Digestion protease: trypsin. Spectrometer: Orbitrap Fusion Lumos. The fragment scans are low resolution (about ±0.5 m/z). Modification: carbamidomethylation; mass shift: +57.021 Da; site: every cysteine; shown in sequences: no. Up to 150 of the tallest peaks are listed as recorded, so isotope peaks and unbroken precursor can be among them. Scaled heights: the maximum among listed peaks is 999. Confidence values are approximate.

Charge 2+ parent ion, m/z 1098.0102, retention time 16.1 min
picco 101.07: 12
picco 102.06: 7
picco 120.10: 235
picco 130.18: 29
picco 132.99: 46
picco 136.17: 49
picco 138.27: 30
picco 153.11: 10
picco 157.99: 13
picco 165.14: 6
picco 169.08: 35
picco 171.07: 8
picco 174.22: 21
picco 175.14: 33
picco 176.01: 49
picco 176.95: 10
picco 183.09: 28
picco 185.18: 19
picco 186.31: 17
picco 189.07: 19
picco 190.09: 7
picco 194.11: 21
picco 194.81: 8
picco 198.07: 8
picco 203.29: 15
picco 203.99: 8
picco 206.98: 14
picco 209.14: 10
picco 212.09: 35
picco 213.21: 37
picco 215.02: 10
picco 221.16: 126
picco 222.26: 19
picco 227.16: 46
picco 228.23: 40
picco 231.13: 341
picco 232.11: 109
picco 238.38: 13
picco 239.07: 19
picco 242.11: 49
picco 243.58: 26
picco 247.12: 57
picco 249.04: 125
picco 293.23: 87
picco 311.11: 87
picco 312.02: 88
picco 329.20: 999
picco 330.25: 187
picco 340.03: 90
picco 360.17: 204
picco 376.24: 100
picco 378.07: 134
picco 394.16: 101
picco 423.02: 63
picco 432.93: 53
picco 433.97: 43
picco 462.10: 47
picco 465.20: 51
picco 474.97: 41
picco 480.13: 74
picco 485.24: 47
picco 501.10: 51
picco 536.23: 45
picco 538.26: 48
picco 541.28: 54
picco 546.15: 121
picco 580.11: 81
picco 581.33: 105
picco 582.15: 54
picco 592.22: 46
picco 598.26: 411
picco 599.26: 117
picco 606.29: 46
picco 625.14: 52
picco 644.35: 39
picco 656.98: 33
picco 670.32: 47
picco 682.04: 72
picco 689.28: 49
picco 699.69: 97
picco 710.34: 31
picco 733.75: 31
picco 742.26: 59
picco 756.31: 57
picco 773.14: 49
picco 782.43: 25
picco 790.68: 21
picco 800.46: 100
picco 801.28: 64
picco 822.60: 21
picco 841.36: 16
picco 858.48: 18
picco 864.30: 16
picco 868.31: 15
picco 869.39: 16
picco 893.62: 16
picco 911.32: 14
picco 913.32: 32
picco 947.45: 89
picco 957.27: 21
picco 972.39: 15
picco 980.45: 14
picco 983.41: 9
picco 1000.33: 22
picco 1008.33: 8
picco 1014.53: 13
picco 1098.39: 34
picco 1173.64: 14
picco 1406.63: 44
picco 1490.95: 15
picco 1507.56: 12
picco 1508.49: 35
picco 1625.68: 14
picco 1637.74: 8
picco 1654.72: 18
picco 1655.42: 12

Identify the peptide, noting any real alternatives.
#1 FTEYFTSVLCFTTPGDGPR, probability 99%

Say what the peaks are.
| m/z | ion |
|---|---|
| 329.20 | y3 |
| 598.26 | y6 |
| 231.13 | b2-H2O |
| 360.17 | b3-H2O |
| 378.07 | b3 |
| 221.16 | a2 |
| 249.04 | b2 |
| 599.26 | y6 M+1 |
| 581.33 | y6-NH3 |
| 800.46 | y8 |
| 947.45 | y9 or a8 |
| 312.02 | y3-NH3 |
| 311.11 | y3-H2O |
| 580.11 | y6-H2O |
| 801.28 | y8 M+1 |
| 582.15 | y6-NH3 M+1 |
| 541.28 | b4 |
| 501.10 | y5 |
| 136.17 | imm Y |
| 670.32 | b5-H2O |
| 1406.63 | y13 |
| 175.14 | y1 |
| 782.43 | y8-H2O |